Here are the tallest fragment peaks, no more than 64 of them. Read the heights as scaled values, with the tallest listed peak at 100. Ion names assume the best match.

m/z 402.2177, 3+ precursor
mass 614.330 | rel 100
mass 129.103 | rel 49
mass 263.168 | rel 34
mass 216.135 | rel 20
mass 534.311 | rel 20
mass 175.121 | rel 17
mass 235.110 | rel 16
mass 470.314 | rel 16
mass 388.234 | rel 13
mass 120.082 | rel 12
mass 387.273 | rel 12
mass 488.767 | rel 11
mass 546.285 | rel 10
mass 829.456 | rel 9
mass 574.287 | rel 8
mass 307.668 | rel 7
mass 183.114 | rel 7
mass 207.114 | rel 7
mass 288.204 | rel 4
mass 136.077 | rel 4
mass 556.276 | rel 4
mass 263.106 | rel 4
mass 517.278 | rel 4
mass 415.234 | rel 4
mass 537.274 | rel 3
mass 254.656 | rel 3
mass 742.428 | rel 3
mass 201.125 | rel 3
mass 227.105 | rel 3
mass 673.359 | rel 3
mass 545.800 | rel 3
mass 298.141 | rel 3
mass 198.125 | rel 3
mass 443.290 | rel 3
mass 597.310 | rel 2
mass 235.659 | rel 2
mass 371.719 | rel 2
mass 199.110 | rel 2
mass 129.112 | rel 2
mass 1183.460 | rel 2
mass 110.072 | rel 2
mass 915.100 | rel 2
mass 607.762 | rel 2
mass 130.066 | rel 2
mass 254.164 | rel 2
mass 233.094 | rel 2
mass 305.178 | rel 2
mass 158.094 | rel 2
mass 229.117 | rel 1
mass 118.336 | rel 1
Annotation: 175.121 is y1 +R; 388.234 is y4 +AAA; 517.278 is y5 +E; 614.330 is y6 +P; 307.668 is y6^2+; 742.428 is y7 +K; 371.719 is y7^2+; 829.456 is y8 +S; 415.234 is y8^2+; 488.767 is y9^2+ +F; 546.285 is y10^2+ +N(deam); 229.117 is b2 +IN(deam); 158.094 is y1-17; 597.310 is y6-17; 537.274 is y10-18^2+; 574.287 is b5-17; 201.125 is a2; 198.125 is internal-SK-18; 199.110 is internal-PE-28; 207.114 is internal-FS-28; 216.135 is internal-SK; 227.105 is internal-PE; 235.110 is internal-FS; 263.106 is internal-N(deam)F; 298.141 is internal-PEA; 120.082 is immonium F
Match: IN(deam)FSKPEAAAR (prob. 99%)
Molecular formula: C53H85N15O17; Precursor error: +5.4 ppm; Matched intensity: 60%; Bond coverage: 8 of 10; Species: Homo sapiens; Precursor neutral mass: 1203.631 Da; Order not fixed by the main ion series: none

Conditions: Sample species: Homo sapiens. Digested with trypsin. Method used for fragmentation: HCD.